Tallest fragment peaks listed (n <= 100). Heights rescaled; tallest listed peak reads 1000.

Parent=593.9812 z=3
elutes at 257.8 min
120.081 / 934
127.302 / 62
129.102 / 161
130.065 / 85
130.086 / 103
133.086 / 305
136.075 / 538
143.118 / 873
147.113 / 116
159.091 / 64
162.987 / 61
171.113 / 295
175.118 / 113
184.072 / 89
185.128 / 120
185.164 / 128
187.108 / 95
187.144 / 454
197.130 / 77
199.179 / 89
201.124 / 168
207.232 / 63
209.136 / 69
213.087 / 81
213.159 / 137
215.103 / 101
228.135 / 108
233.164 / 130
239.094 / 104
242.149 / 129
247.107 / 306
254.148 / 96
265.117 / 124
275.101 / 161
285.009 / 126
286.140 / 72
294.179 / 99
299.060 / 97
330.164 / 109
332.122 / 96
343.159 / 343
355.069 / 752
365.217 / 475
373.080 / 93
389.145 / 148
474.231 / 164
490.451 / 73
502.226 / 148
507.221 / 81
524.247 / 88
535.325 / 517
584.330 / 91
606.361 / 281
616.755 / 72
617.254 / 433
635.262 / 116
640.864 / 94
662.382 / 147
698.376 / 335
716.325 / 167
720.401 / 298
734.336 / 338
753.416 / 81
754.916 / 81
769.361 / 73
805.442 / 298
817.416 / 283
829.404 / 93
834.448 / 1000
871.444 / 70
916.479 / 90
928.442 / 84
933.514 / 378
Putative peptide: EYGGLDVLVNNAGIAFK, 80% or EYGGLN[Deamidated]VLVNNAAVAFK, 10%
Measured neutral mass: 1778.922 Da
Interpreted peaks, taking the likeliest candidate: 120.081 F immonium | 129.102 y1-18 | 130.086 y1-17 | 136.075 Y immonium | 143.118 int(GL-28) | 147.113 y1 | 171.113 int(GL) | 185.128 int(IA) | 185.164 int(VL-28) | 187.108 int(DV-28) | 213.159 int(VL) | 215.103 int(DV) | 228.135 int(GGL) | 242.149 int(AGI) | 265.117 a2 | 275.101 b2-18 | 286.140 int(GLD) | 294.179 y2 | 332.122 b3-18 | 343.159 int(GGLD) | 365.217 y3 | 389.145 b4-18 | 502.226 b5-18 | 535.325 y5 | 606.361 y6 | 617.254 b6-18 | 635.262 b6 | 716.325 b7-18 | 720.401 y7 | 734.336 b7 | 817.416 y8-17 | 829.404 b8-18 | 834.448 y8 | 916.479 y9-17 | 933.514 y9

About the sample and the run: The sample derives from Homo sapiens. The sample: material: cells. Cleavage enzyme: trypsin. The fragmentation method was HCD.